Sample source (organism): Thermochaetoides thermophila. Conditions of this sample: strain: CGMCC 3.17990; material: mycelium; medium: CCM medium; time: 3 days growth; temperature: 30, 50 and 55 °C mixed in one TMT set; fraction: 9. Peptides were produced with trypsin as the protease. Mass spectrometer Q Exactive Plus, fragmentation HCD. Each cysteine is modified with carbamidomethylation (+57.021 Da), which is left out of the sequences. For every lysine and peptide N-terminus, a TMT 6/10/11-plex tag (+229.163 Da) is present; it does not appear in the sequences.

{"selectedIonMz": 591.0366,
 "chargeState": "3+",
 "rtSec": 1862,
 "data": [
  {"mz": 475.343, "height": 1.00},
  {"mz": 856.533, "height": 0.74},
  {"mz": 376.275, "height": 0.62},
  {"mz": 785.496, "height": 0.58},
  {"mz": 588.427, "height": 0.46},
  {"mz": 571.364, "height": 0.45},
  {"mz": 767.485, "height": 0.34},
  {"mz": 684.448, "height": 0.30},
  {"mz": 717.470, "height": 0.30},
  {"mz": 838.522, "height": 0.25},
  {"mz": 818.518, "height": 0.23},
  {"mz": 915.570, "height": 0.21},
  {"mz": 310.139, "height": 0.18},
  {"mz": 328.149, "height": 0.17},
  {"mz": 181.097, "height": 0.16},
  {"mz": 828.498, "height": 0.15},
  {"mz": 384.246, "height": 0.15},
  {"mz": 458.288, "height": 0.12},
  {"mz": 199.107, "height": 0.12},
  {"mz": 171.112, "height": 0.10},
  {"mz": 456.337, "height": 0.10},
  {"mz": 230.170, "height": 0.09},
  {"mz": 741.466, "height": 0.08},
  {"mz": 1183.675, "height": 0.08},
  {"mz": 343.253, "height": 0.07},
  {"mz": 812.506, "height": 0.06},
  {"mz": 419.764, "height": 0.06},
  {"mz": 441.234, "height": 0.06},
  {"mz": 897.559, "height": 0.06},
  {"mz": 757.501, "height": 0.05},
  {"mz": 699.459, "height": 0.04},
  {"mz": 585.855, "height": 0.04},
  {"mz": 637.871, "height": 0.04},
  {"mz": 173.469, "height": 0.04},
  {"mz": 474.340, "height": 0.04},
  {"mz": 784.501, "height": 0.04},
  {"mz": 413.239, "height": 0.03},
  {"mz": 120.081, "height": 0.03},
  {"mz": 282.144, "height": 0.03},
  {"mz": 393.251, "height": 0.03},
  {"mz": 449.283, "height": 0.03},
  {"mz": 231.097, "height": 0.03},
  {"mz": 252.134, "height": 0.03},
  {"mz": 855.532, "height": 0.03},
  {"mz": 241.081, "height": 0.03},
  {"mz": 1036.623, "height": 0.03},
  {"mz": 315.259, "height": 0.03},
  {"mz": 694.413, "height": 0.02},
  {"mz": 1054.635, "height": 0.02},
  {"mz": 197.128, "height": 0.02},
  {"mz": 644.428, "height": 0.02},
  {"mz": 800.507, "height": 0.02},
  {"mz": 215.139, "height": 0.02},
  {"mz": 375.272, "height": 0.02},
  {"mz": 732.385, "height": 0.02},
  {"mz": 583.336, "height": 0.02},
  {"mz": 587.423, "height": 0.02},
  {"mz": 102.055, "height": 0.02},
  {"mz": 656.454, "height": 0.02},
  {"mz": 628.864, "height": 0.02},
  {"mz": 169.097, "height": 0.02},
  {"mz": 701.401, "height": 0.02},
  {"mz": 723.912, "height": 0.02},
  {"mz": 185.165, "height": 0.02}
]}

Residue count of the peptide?
12 residues.

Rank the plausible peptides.
- LIDLTAPTEIVK - 0.99

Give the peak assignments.
102.055: Imm-E
169.097: int(AP)
171.112: int(PT-CO)
181.097: int(PT-H2O)
197.128: int(LT-H2O)
199.107: int(PT)
215.139: int(LT)
230.170: intact tag
231.097: int(TE)
310.139: int(PTE-H2O)
315.259: a1
328.149: int(PTE)
343.253: b1
376.275: y1
441.234: int(PTEI)
449.283: y6-H2O^2+
456.337: b2
458.288: y6^2+
475.343: y2
571.364: b3
588.427: y3
656.454: a4
684.448: b4
699.459: y4-H2O
717.470: y4
757.501: a5
767.485: b5-H2O
785.496: b5
800.507: y5-H2O
818.518: y5
838.522: b6-H2O
856.533: b6
897.559: y6-H2O
915.570: y6
1036.623: b8-H2O
1054.635: b8
1183.675: b9